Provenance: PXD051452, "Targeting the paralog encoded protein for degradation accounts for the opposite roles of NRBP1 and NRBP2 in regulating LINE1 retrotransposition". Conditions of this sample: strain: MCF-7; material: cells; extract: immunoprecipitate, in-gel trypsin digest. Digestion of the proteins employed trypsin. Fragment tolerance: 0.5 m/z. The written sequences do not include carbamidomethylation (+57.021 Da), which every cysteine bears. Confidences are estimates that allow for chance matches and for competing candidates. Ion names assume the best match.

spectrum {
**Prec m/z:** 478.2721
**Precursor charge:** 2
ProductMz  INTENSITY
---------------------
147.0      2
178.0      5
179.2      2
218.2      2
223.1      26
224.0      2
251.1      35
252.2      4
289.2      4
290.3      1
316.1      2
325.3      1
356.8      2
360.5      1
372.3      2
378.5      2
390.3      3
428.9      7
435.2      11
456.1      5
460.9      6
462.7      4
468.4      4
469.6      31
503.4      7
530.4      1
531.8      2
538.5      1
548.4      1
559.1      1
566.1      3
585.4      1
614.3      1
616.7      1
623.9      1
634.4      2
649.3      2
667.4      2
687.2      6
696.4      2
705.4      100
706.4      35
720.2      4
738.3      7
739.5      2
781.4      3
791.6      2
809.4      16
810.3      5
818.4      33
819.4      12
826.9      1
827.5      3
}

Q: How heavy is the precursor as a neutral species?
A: Subtract 1.00728 from the m/z and multiply the result by 2: 954.530 Da.

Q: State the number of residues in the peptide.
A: Residues: 8.

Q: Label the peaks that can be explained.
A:
  218.2 y2
  289.2 y3
  390.3 y4
  503.4 y5
  705.4 y6
  818.4 y7
  251.1 b2
  566.1 b4
  738.3 b6
  809.4 b7
  687.2 y6-H2O
  435.2 b3-H2O
  791.6 b7-H2O
  223.1 a2
  781.4 a7
  469.6 prec-H2O²⁺
  706.4 y6 M+1
  739.5 b6 M+1
  810.3 b7 M+1
  819.4 y7 M+1

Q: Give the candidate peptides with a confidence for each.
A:
1. HIW(ox)ITAAK, probability 0.90

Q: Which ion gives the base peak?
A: The ion at m/z 705.4 is y6, corresponding to the last 6 residues (WITAAK), charge 1+.

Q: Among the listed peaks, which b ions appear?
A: b2, b4, b6 and b7.